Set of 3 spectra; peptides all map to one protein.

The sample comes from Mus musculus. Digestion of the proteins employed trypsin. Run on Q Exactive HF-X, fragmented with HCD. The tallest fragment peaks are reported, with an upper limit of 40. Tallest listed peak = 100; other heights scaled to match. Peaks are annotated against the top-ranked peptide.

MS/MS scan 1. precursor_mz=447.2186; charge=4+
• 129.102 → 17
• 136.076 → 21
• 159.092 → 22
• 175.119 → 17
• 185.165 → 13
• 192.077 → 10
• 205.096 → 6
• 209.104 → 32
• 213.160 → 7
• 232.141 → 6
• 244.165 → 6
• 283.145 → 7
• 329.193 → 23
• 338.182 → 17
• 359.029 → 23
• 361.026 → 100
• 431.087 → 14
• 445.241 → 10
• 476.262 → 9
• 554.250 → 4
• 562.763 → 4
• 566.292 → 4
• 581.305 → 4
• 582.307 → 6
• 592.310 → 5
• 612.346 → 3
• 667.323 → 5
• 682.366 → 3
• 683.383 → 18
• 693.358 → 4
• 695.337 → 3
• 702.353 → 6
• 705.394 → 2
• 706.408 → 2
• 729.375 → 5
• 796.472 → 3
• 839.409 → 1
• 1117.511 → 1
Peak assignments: 175.119 -> y1 +R | 232.141 -> y2 +G | 329.193 -> y3 +P | 702.353 -> y7 | 839.409 -> y8 +H | 562.763 -> y11^2 +NGN | 209.104 -> b2 +AH | 476.262 -> b5 +PAV | 554.250 -> y11-NH3^2 | 159.092 -> Imm-W
Top hit: AHPAVWNGNHGTTNPGR
Probability correct: 99%
Not ruled out: -

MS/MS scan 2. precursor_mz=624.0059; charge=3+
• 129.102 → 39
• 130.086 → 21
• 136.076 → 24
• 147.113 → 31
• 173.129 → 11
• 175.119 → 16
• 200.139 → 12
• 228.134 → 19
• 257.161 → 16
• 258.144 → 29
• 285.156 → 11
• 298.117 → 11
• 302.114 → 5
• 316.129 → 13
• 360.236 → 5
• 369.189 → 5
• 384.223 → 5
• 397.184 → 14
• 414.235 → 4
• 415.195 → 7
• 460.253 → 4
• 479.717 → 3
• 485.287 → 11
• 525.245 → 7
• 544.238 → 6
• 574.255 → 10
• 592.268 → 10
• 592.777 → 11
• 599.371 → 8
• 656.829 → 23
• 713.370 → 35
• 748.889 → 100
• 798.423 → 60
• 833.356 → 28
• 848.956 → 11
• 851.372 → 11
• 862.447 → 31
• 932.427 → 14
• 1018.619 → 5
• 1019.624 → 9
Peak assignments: 147.113 -> y1 +K | 599.371 -> y10^2 | 415.195 -> b3 +REE | 544.238 -> b4 +E | 479.717 -> b7^2 +EER | 656.829 -> b10^2 +QLL | 713.370 -> b11^2 +L | 748.889 -> b12^2 +A | 798.423 -> b13^2 +V | 862.447 -> b14^2 +Q | 129.102 -> y1-H2O | 130.086 -> y1-NH3 | 257.161 -> y2-H2O | 258.144 -> y2-NH3 | 397.184 -> b3-H2O | 200.139 -> int(VQ-CO) | 228.134 -> int(VQ)
Top hit: REEEEERQLLLAVQK
Probability correct: 99%
Not ruled out: -

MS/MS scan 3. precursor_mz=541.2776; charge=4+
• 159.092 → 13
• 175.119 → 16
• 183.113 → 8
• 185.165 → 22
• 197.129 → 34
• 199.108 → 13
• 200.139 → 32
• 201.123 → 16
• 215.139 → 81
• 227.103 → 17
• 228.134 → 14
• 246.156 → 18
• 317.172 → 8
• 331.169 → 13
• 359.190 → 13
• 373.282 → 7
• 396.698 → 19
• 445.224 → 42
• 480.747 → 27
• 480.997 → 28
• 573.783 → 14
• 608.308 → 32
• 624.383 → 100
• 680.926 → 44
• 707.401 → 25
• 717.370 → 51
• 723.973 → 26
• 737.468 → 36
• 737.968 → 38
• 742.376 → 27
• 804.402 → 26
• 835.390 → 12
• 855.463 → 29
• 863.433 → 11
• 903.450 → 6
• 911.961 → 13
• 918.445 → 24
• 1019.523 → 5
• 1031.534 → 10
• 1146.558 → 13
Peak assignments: 717.370 -> y6 | 359.190 -> y6^2 | 804.402 -> y7 +S | 918.445 -> y8 +N | 1031.534 -> y9 +L | 1146.558 -> y10 +D | 573.783 -> y10^2 | 742.376 -> y13^2 +SHL | 863.433 -> y15^2 +EL | 911.961 -> y16^2 +P | 608.308 -> y16^3 | 480.747 -> y17^4 +P | 903.450 -> b8 | 215.139 -> a2 | 480.997 -> y17^4 M+1
Top hit: ELPPELSHLDLNSPMREGK
Probability correct: 99%
Not ruled out: -

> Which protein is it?
Chromatin remodeling regulator CECR2 (Cecr2, E9Q2Z1).

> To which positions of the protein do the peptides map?
REEEEERQLLLAVQK (332-346), ELPPELSHLDLNSPMREGK (390-408), AHPAVWNGNHGTTNPGR (758-774).

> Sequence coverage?
Coverage: 51 of 1453 residues, 4%.